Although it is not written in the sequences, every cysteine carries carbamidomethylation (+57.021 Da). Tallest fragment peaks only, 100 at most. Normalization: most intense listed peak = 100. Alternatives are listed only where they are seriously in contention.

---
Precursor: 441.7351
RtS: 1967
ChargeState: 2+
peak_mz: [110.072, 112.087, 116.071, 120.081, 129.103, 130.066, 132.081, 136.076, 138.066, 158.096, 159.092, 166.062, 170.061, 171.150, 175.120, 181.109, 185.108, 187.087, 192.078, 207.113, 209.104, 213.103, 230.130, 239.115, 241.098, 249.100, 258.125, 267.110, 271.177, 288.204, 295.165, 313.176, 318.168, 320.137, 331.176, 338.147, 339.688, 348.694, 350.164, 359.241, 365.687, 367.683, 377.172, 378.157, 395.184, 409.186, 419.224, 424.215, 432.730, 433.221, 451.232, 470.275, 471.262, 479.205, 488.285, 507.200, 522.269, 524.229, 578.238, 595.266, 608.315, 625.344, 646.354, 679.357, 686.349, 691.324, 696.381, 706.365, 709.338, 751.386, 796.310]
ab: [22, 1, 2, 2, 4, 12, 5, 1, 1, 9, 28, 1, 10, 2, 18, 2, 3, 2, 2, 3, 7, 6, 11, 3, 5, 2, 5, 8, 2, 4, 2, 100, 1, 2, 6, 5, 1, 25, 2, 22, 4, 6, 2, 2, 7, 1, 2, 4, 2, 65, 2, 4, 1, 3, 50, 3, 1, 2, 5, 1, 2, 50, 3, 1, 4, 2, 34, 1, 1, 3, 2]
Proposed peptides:
- WAHEALR | 0.99
Modified residues: none; Formula: C40H59N13O10; Theoretical neutral mass: 881.4508 Da; Source protein: Cytoplasmic dynein 1 heavy chain 1 (DYNC1H1, Q14204); Protein positions: 2825-2831; Protein's organism: Homo sapiens; Neutral mass: 881.456 Da; Order taken from the database: none
Peak annotations: 110.072 imm H, 112.087 imm R-NH3, 159.092 imm W, 175.120 y1, 181.109 internal AH-CO, 209.104 internal AH, 230.130 a2, 239.115 internal HE-CO, 249.100 internal HE-H2O, 258.125 b2, 267.110 internal HE, 271.177 y2-NH3, 288.204 y2, 313.176 y5++, 320.137 internal AHE-H2O, 338.147 internal AHE, 339.688 y6-H2O++, 348.694 y6++, 359.241 y3, 377.172 b3-H2O, 395.184 b3, 409.186 internal AHEA, 432.730 p-H2O++, 433.221 p-NH3++, 451.232 internal HEAL, 470.275 y4-H2O, 471.262 y4-NH3, 488.285 y4, 524.229 b4, 595.266 b5, 608.315 y5-NH3, 625.344 y5, 679.357 y6-NH3, 696.381 y6

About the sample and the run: In terms of species, the sample is from Homo sapiens. Fragment ions were generated by HCD.